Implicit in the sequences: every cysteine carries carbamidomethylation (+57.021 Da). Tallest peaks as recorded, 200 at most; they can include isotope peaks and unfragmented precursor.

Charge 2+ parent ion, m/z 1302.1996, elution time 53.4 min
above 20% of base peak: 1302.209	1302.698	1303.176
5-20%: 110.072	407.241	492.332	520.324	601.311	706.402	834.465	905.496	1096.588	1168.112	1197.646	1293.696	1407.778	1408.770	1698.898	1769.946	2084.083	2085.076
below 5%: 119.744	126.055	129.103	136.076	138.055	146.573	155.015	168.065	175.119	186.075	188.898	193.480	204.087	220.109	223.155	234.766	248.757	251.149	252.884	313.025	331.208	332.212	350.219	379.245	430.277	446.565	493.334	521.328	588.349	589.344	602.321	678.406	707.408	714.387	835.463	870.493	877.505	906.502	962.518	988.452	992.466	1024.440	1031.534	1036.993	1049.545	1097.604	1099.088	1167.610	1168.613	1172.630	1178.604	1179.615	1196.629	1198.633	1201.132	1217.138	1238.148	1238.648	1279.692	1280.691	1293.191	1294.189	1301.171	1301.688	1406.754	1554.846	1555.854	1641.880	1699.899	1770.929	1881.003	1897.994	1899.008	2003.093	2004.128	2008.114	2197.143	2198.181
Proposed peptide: GLVHIWQAGSFPITPERLPGWGGK [99%]
Modified residues: none
Calculated mass: 2602.3809 Da
Precursor error: +1.5 ppm
Intensity explained: 48%
Taxon: Homo sapiens
Stretches of unproven order: G1-L2, P15-E16, P19-K24
Identified fragments: y6 601.311, y7 +L 714.387, y8 +R 870.493, y10 +PE 1096.588, y11 +T 1197.646, y13 +PI 1407.778, y14 +F 1554.846, y15 +S 1641.880, y16 +G 1698.898, y17 +A 1769.946, y18 +Q 1897.994, y19 +W 2084.083, y20 +I 2197.143, y20++ 1099.088, y21++ +H 1167.610, y22++ +V 1217.138, b4 407.241, b5 +I 520.324, b6 +W 706.402, b7 +Q 834.465, b8 +A 905.496, b9 +G 962.518, b10 +S 1049.545, b11 +F 1196.629, b12 +P 1293.696, b13 +I 1406.754, b18 2003.093, y1-H2O 129.103, y18-NH3 1881.003, b10-H2O 1031.534, b11-H2O 1178.604, a4 379.245, a5 492.332, a6 678.406, a8 877.505, parent-H2O++ 1293.191, int. HI-CO 223.155, int. HI 251.149, int. LVH 350.219, imm. H 110.072, a5 isotope 493.334, b5 isotope 521.328, b6 isotope 707.408, b7 isotope 835.463, b8 isotope 906.502, y21++ isotope 1168.112, y21++ 2nd isotope 1168.613, b11-H2O isotope 1179.615, y13 isotope 1408.770, y16 isotope 1699.899, y18 isotope 1899.008, y19 isotope 2085.076

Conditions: Sample organism: Homo sapiens. Peptides were produced with trypsin as the protease. MS2 fragmentation method: HCD.